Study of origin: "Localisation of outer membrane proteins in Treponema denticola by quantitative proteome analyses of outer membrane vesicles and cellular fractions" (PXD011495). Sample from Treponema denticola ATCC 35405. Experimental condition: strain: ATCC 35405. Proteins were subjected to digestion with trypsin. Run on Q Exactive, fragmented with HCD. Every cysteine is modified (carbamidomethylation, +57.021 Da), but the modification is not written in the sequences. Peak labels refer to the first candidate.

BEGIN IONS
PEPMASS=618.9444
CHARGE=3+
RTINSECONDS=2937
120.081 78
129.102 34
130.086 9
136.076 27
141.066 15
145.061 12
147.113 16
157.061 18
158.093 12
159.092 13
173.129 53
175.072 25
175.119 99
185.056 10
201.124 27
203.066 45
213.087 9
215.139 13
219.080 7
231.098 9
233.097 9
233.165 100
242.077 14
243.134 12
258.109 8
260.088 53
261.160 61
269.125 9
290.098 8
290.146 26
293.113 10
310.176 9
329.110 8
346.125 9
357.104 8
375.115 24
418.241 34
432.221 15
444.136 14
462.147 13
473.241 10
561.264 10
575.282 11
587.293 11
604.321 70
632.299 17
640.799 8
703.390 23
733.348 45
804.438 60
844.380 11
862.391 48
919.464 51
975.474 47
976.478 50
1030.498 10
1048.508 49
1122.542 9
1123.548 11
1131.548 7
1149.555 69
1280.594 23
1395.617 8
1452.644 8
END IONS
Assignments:
175.119  y1
604.321  y4
1149.555  y9
804.438  y6
260.088  DSG internal
173.129  a2
919.464  y7
1048.508  y8
203.066  SD internal
418.241  y3
201.124  b2
290.146  y2
175.072  SD-CO internal
375.115  DSGD internal
703.390  y5
1280.594  y10
242.077  DSG-H2O internal
159.092  imm. W
158.093  y1-NH3
145.061  SG internal
587.293  y4-NH3
575.282  y9 2+
185.056  SD-H2O internal
1030.498  y8-H2O
213.087  TE-H2O internal
231.098  TE internal
233.097  MT internal
346.125  TED internal
640.799  y10 2+
1395.617  y11
290.098  SDS internal
1452.644  y12
1131.548  y9-H2O
Proposed sequence: ISDSGDMTEDTVWKDR
Match probability: 99%
PTMs: none; Chemical formula: C76H119N21O31S; Calculated monoisotopic mass: 1853.8102 Da; Intensity explained: 55%; Backbone bonds with an ion: 13 of 15; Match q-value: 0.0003; Taxon: Treponema denticola